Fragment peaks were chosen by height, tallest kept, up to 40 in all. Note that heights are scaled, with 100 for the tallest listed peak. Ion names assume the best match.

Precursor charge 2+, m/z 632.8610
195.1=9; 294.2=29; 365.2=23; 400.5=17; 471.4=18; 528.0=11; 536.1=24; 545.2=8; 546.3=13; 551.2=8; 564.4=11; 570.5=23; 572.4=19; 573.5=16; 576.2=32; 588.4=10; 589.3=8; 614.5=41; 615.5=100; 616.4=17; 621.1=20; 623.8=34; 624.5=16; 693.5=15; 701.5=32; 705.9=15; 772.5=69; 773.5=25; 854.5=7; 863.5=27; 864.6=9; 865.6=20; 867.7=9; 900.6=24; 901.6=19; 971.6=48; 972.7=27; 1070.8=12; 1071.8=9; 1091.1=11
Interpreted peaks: 772.5 y7 | 971.6 y9 | 623.8 prec-H2O^2 | 701.5 y6 | 294.2 b3 | 972.7 y9 M+1 | 773.5 y7 M+1 | 536.1 y10^2 | 900.6 y8 | 365.2 b4 | 865.6 b9 | 572.4 y5 | 471.4 y4 | 400.5 y3 | 693.5 b7 | 1070.8 y10 | 564.4 b6 | 195.1 b2 | 1071.8 y10 M+1
Peptide matches:
  GHVAKAETAPKR - 99%
Mods: none | Precursor mass error: +2.1 ppm | Backbone bonds with an ion: 8 of 11 | Protein match: Large ribosomal subunit protein uL3 (rplC, P42920) | Organism: Bacillus subtilis | Neutral mass: 1263.707 Da | Order not fixed by the main ion series: G1-H2, P10-R12

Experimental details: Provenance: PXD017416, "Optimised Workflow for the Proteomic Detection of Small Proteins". The sample was sourced from Bacillus subtilis subsp. subtilis str. 168. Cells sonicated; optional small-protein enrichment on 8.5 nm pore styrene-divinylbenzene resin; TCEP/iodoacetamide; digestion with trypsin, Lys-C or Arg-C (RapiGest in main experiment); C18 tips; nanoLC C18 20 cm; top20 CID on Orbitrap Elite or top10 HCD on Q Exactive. Experimental condition: strain: 168 trp+; material: cells (intracellular proteins); extract: Arg-C digest; method: LTQ Orbitrap Elite, CID. For digestion, trypsin was used. Fragmentation technique: CID. Fragment m/z values are accurate only to about 0.5.